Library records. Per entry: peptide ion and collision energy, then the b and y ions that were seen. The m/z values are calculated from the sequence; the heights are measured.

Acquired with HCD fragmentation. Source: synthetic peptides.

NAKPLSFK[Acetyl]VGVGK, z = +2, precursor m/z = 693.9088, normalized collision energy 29
147.113	50	y1
186.087	70	b2
204.134	70	y2
314.182	60	b3
360.224	70	y4
459.293	50	y5
537.321	80	y10(2+)
601.369	200	y11(2+)
629.398	20	y6
636.887	20	y12(2+)
863.499	70	y8
928.525	10	b8
976.583	20	y9
1027.594	20	b9
1073.635	999	y10
1084.615	20	b10
1183.683	20	b11

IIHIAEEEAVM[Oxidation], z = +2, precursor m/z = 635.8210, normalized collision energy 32
166.053	999	y1
265.122	250	y2
336.159	30	y3
364.234	350	b3
468.245	40	b8(2+)
477.318	180	b4
503.764	10	b9(2+)
548.355	130	b5
677.398	140	b6
806.441	160	b7
935.483	350	b8
1006.520	490	b9
1105.589	80	b10

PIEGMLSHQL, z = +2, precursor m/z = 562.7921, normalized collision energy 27
132.102	210	y1
211.144	500	b2
260.160	80	y2
340.187	180	b3
397.219	170	y3
433.215	90	b8(2+)
484.251	120	y4
497.245	370	b9(2+)
514.266	50	y9(2+)
528.249	60	b5
597.336	130	y5
641.333	50	b6
728.365	100	b7
785.397	330	y7
914.440	999	y8
1027.524	210	y9

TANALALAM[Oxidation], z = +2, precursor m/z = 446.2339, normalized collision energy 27
166.053	999	y1
173.092	270	b2
237.090	609	y2
287.135	70	b3
350.174	170	y3
358.172	140	b4
421.212	110	y4
471.256	70	b5
534.296	40	y5
542.293	140	b6
605.333	10	y6
655.377	100	b7
719.376	30	y7
726.414	20	b8

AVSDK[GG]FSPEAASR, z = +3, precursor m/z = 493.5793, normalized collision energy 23
171.113	210	b2
258.145	20	b3
262.151	20	y2
315.664	470	y6(2+)
333.188	50	y3
359.180	70	y7(2+)
404.225	120	y4
425.209	40	b7(2+)
432.714	10	y8(2+)
533.268	60	y5
538.256	10	b9(2+)
553.783	100	y9(2+)
611.297	70	y10(2+)
615.310	20	b5
630.321	350	y6
654.813	999	y11(2+)
704.347	30	y12(2+)
717.353	140	y7
762.378	40	b6
849.410	130	b7
864.421	80	y8

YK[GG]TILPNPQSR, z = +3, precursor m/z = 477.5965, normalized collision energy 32
136.074	130	immonium Y
175.119	170	y1
244.135	190	y4(2+)
262.151	70	y2
301.156	30	y5(2+)
349.683	110	y6(2+)
390.210	90	y3
406.208	70	b2
487.262	999	y4
507.256	50	b3
521.290	20	b8(2+)
601.305	190	y5
620.340	190	b4
698.358	370	y6
733.424	330	b5
944.520	10	b7

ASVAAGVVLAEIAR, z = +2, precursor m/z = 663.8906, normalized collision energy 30
159.076	50	b2
175.119	40	y1
246.156	40	y2
258.145	220	b3
329.182	230	b4
359.240	90	y3
400.219	60	b5
457.241	60	b6
488.283	110	y4
556.309	40	b7
559.320	290	y5
655.377	60	b8
672.404	410	y6
771.472	709	y7
870.541	200	y8
927.562	999	y9
998.599	549	y10
1069.636	340	y11

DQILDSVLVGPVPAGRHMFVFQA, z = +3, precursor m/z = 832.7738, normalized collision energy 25
218.114	42	y2
244.093	999	b2
357.177	542	b3
365.182	64	y3
470.261	106	b4
585.288	42	b5
630.819	106	y11(2+)
672.320	32	b6
728.880	96	y13(2+)
757.390	468	y14(2+)
771.388	64	b7
806.924	287	y15(2+)
863.466	414	y16(2+)
884.472	64	b8
913.001	128	y17(2+)
956.517	244	y18(2+)
983.541	32	b9
1014.030	489	y19(2+)
1070.572	744	y20(2+)
1127.114	383	y21(2+)
1260.631	85	y11

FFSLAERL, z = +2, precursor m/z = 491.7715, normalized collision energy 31
132.102	20	y1
288.203	40	y2
295.144	110	b2
382.176	30	b3
417.246	40	y3
488.283	220	y4
601.367	150	y5
688.399	999	y6
835.467	170	y7

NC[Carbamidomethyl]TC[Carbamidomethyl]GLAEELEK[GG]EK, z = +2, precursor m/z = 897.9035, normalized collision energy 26
147.113	90	y1
275.081	829	b2
276.155	180	y2
376.129	150	b3
518.293	220	y3
536.159	200	b4
593.181	110	b5
647.336	150	y4
706.265	220	b6
760.420	250	y5
760.867	280	y12(2+)
840.882	420	y13(2+)
1018.505	440	y7
1035.387	130	b9
1089.542	999	y8
1202.626	220	y9
1259.648	589	y10
1419.678	529	y11
1520.726	430	y12

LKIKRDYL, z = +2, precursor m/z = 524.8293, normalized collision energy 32
132.102	20	y1
242.186	170	b2
295.165	30	y2
355.270	80	b3
377.750	40	b6(2+)
404.240	50	y6(2+)
459.282	100	b7(2+)
468.287	599	y7(2+)
566.293	70	y4
694.388	390	y5
754.493	50	b6
807.472	999	y6
917.557	10	b7
935.567	110	y7

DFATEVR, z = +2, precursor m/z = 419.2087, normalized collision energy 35
175.119	270	y1
263.103	230	b2
274.187	240	y2
334.140	10	b3
403.230	120	y3
504.278	450	y4
575.315	999	y5

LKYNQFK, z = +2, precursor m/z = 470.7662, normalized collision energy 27
147.113	80	y1
242.186	210	b2
294.181	70	y2
405.250	30	b3
414.224	659	y6(2+)
422.240	40	y3
536.283	120	y4
647.351	10	b5
699.346	999	y5
794.420	20	b6
827.441	110	y6